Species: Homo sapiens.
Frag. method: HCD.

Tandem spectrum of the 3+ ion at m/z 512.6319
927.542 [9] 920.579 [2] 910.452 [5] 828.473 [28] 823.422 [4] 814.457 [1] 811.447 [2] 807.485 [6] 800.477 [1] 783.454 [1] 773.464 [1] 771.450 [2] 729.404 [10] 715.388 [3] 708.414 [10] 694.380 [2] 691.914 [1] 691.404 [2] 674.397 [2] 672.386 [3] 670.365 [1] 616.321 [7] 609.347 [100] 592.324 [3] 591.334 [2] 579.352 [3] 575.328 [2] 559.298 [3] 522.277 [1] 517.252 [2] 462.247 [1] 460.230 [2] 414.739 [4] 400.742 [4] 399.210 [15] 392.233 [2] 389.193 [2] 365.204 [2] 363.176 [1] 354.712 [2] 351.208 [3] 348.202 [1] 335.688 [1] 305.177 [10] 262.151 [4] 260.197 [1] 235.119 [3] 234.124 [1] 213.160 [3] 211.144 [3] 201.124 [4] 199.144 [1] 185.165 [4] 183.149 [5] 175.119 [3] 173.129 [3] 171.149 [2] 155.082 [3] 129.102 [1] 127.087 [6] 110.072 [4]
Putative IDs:
1. GPPHQVLVVPLHSR: very high
Chemical formula: C70H114N22O17; Calculated monoisotopic mass: 1534.8732 Da; Intensity explained: 86%; Bonds covered: 10 of 13; Protein match: Pre-rRNA-processing protein TSR1 homolog (TSR1, Q2NL82); Residues: 80-93; Taxon: Homo sapiens; Order not fixed by the main ion series: G1-P2, P3-H4, P10-L11
Interpreted peaks: 110.072 immonium H | 127.087 a2 | 155.082 b2 | 171.149 int(VV-CO) | 175.119 y1 | 183.149 int(PL-CO) | 185.165 int(VL-CO) | 199.144 int(VV) | 211.144 int(PL) | 213.160 int(VL) | 234.124 b3-H2O | 235.119 int(PH) | 262.151 y2 | 305.177 y5++ | 348.202 int(PLH) | 354.712 y6++ | 363.176 int(PHQ) | 365.204 b7++ | 389.193 b4 | 399.210 y3 | 414.739 b8++ | 460.230 int(PPHQ) | 462.247 int(PHQV) | 517.252 b5 | 559.298 int(PPHQV) | 575.328 int(PHQVL) | 591.334 y5-H2O | 592.324 y5-NH3 | 609.347 y5 | 616.321 b6 | 672.386 b13-H2O++ | 674.397 int(PHQVLV) | 691.404 y12++ | 708.414 y6 | 729.404 b7 | 800.477 a8 | 807.485 y7 | 811.447 b8-NH3 | 828.473 b8 | 927.542 b9